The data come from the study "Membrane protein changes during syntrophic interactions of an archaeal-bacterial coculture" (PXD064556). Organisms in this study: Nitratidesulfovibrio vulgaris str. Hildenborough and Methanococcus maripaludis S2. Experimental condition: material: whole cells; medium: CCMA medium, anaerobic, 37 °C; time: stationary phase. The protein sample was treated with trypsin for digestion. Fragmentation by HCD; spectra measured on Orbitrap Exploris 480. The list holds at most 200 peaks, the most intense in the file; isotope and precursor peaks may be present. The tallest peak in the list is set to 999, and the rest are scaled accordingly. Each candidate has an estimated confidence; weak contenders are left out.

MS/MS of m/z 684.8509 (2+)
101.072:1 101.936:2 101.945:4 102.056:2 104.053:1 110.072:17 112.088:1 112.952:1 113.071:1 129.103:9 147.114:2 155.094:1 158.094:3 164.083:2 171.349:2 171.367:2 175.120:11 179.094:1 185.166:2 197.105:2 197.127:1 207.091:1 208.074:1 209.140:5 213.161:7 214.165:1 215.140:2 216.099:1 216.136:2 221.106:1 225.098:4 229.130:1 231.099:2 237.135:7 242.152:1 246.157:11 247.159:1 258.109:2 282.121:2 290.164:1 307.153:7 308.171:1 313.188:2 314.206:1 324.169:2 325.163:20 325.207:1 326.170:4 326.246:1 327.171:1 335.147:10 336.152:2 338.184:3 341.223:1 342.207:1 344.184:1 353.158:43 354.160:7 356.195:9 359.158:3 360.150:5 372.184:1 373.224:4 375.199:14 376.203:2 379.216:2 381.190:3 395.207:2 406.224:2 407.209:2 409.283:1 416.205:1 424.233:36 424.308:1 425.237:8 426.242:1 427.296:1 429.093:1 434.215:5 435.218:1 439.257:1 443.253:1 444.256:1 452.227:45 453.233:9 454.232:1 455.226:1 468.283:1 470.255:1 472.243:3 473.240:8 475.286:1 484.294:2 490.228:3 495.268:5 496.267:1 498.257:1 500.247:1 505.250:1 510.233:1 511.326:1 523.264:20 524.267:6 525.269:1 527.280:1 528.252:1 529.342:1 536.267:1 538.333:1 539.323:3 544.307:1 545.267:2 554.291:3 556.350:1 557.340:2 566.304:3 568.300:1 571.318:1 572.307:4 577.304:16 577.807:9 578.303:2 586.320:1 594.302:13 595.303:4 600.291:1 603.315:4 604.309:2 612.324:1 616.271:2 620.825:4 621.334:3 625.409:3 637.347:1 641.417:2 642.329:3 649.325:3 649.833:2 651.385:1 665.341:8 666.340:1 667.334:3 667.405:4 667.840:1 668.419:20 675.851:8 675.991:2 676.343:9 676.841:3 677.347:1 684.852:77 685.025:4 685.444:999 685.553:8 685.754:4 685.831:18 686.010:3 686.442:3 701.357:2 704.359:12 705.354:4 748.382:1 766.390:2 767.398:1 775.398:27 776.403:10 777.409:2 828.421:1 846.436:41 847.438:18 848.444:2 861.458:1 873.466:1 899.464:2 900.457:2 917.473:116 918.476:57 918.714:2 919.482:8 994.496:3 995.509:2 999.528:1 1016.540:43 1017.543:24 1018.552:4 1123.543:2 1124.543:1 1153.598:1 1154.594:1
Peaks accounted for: 101.072 (a2), 102.056 (imm. E), 110.072 (imm. H), 112.088 (imm. R-NH3), 158.094 (y1-NH3), 175.120 (y1), 197.105 (internal SH-CO), 197.127 (internal TL-H2O), 209.140 (internal HV-CO), 215.140 (internal TL), 216.099 (b3), 225.098 (internal SH), 229.130 (y2-NH3), 237.135 (internal HV), 242.152 (internal VAA), 246.157 (y2), 247.159 (y2 M+1), 282.121 (internal GSH), 308.171 (internal HVA), 313.188 (internal VAAA), 324.169 (b8-H2O^2), 325.163 (a4), 335.147 (b4-H2O), 336.152 (b4-H2O M+1), 353.158 (b4), 354.160 (b4 M+1), 375.199 (y3), 376.203 (y3 M+1), 381.190 (internal GSHV), 395.207 (internal SHVA), 424.233 (a5), 425.237 (a5 M+1), 426.242 (a5 M+2), 434.215 (b5-H2O), 435.218 (b5-H2O M+1), 452.227 (b5), 453.233 (b5 M+1), 454.232 (b5 M+2), 490.228 (y4), 495.268 (a6), 496.267 (a6 M+1), 505.250 (b6-H2O), 523.264 (b6), 524.267 (b6 M+1), 525.269 (b6 M+2), 566.304 (a7), 568.300 (y11-H2O^2), 577.304 (y11^2), 577.807 (y11^2 M+1), 578.303 (y11^2 M+2), 594.302 (b7), 595.303 (b7 M+1), 603.315 (y5), 620.825 (y12^2), 637.347 (a8), 649.325 (y13^2), 649.833 (y13^2 M+1), 665.341 (b8), 666.340 (b8 M+1), 675.851 (parent-H2O^2), 676.343 (parent-NH3^2), 676.841 (parent-NH3^2 M+1), 677.347 (parent-NH3^2 M+2), 684.852 (parent^2), 704.359 (y6), 748.382 (b9-H2O), 766.390 (b9), 767.398 (b9 M+1), 775.398 (y7), 776.403 (y7 M+1), 777.409 (y7 M+2), 828.421 (y8-H2O), 846.436 (y8), 847.438 (y8 M+1), 848.444 (y8 M+2), 861.458 (b10-H2O), 899.464 (y9-H2O), 917.473 (y9), 918.476 (y9 M+1), 919.482 (y9 M+2), 994.496 (b11), 1016.540 (y10), 1017.543 (y10 M+1), 1018.552 (y10 M+2), 1123.543 (b12), 1124.543 (b12 M+1), 1153.598 (y11), 1154.594 (y11 M+1)
ID: AGSHVAAATLDEAR
Certainty: 99%
Modifications: none
Calculated monoisotopic mass: 1367.6793 Da
Error: +5.8 ppm
Matched intensity: 41%
Source protein: Solute-binding protein family 3/N-terminal domain-containing protein (DVU_1388, Q72C96)
Location: 115-128
Taxon: Nitratidesulfovibrio vulgaris
Neutral mass: 1367.687 Da
Stretches of unproven order: none